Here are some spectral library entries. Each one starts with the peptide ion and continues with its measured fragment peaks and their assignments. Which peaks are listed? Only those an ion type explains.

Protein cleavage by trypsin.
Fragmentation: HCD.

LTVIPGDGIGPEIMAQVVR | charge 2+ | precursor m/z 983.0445
1538.800 : 100 [y15]
296.197 : 58 [b3-H2O]
1099.593 : 39 [y10]
769.902 : 35 [y15++]
1269.701 : 21 [y12]
1042.569 : 15 [y9]
314.207 : 15 [b3]
197.129 : 13 [b2-H2O]
327.130 : 11 [PGDG internal]
440.215 : 8 [PGDGI internal]
215.139 : 8 [b2]
1441.749 : 7 [y14]
399.296 : 7 [a4]
245.132 : 7 [IM internal]
826.453 : 6 [y16++]
270.109 : 6 [PGD internal]
703.393 : 6 [y6]
185.165 : 5 [VI-CO internal]
175.119 : 5 [y1]
1212.669 : 4 [y11]
816.479 : 4 [y7]
760.905 : 4 [y15-H2O++]
217.137 : 4 [IM-CO internal]
427.293 : 3 [b4]
1521.780 : 2 [y15-NH3]
497.237 : 2 [PGDGIG internal]
572.351 : 2 [y5]
501.317 : 2 [y4]
1384.726 : 2 [y13]
187.143 : 1 [a2]
171.113 : 1 [GI internal]
213.160 : 1 [VI internal]
155.082 : 1 [PG internal]
ID confidence: 0.99

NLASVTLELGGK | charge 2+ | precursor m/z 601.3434
200.139 : 100 [a2]
974.552 : 65 [y10]
228.134 : 55 [b2]
903.518 : 45 [y9]
717.415 : 43 [y7]
374.241 : 27 [y4]
299.172 : 25 [b3]
243.133 : 21 [LE internal]
147.113 : 18 [y1]
261.156 : 16 [y3]
503.285 : 15 [y5]
616.367 : 15 [y6]
211.108 : 14 [b2-NH3]
816.484 : 12 [y8]
240.135 : 12 [ASV-H2O internal]
225.123 : 11 [LE-H2O internal]
215.139 : 11 [TL internal]
258.145 : 10 [ASV internal]
282.146 : 9 [b3-NH3]
485.278 : 7 [b5]
956.551 : 6 [y10-H2O]
344.183 : 4 [TLE internal]
204.134 : 4 [y2]
368.193 : 4 [b4-H2O]
ID confidence: 0.99

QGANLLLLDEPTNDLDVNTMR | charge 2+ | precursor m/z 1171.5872
467.225 : 100 [b5-NH3]
1275.600 : 91 [y11]
1633.754 : 69 [y14 isotope]
1519.671 : 69 [y13]
1632.758 : 62 [y14]
1746.841 : 61 [y15 isotope]
1745.840 : 49 [y15]
1404.644 : 44 [y12]
580.310 : 39 [b6-NH3]
620.318 : 38 [y5]
354.140 : 27 [b4-NH3]
848.429 : 26 [y7]
1859.929 : 26 [y16 isotope]
1858.930 : 20 [y16]
693.396 : 20 [b7-NH3]
597.335 : 15 [b6]
521.250 : 14 [y4]
1386.640 : 13 [y12-H2O]
356.193 : 12 [GANL internal]
735.343 : 10 [y6]
371.167 : 10 [b4]
710.422 : 10 [b7]
484.251 : 9 [b5]
1162.582 : 9 [prec-H2O++]
692.410 : 8 [b7-H2O]
186.087 : 8 [b2]
466.241 : 7 [b5-H2O]
175.119 : 7 [y1]
963.455 : 7 [y8]
579.324 : 7 [b6-H2O]
353.154 : 7 [b4-H2O]
243.109 : 7 [GAN internal]
257.125 : 6 [b3]
1502.646 : 6 [y13-NH3]
1728.823 : 6 [y15-NH3]
1178.556 : 6 [y10]
1615.740 : 5 [y14-NH3]
1077.493 : 5 [y9]
920.527 : 5 [b9-H2O]
341.218 : 5 [NLL internal]
299.172 : 5 [ANL internal]
569.342 : 5 [a6]
456.257 : 5 [a5]
228.134 : 4 [NL internal]
ID confidence: 0.99

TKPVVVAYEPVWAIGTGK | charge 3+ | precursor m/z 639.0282
732.403 : 100 [y7]
928.525 : 91 [y9]
169.133 : 65 [PV-CO internal]
197.128 : 61 [PV internal]
362.203 : 53 [y4]
546.326 : 45 [y6]
695.451 : 41 [b7]
475.287 : 41 [y5]
296.196 : 40 [PVV internal]
464.766 : 33 [y9++]
159.091 : 29 [immonium W]
987.549 : 22 [b9]
466.302 : 20 [PVVVA internal]
831.472 : 19 [y8]
305.182 : 19 [y3]
525.339 : 19 [b5]
383.205 : 19 [PVW internal]
230.150 : 19 [b2]
858.509 : 18 [b8]
395.266 : 18 [PVVV internal]
624.411 : 14 [b6]
204.134 : 14 [y2]
344.193 : 13 [y4-H2O]
258.125 : 13 [WA internal]
293.114 : 12 [YE internal]
207.112 : 12 [AY-CO internal]
147.112 : 7 [y1]
185.128 : 7 [AI internal]
235.108 : 6 [AY internal]
227.102 : 6 [EP internal]
364.152 : 5 [AYE internal]
212.139 : 5 [b2-H2O]
ID confidence: 0.99

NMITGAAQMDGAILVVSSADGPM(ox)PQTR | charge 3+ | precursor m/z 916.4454
501.278 : 100 [y4]
738.390 : 83 [y7-CH4SO]
802.387 : 78 [y7]
1162.511 : 68 [y11]
359.174 : 58 [b3]
246.090 : 49 [b2]
1161.505 : 46 [b12]
1098.511 : 44 [y11-CH4SO]
1274.585 : 41 [b13]
787.385 : 34 [b8]
853.414 : 34 [y8-CH4SO]
745.365 : 32 [y6]
1075.496 : 31 [y10]
1261.594 : 30 [y12]
218.095 : 30 [a2]
1197.589 : 25 [y12-CH4SO]
460.216 : 22 [b4]
924.452 : 22 [y9-CH4SO]
681.367 : 22 [y6-CH4SO]
1144.491 : 20 [b12-NH3]
175.119 : 20 [y1]
276.167 : 17 [y2]
972.455 : 14 [y19-NH3++]
588.283 : 13 [b6]
1143.497 : 7 [b12-H2O]
213.159 : 7 [LV internal]
ID confidence: 0.98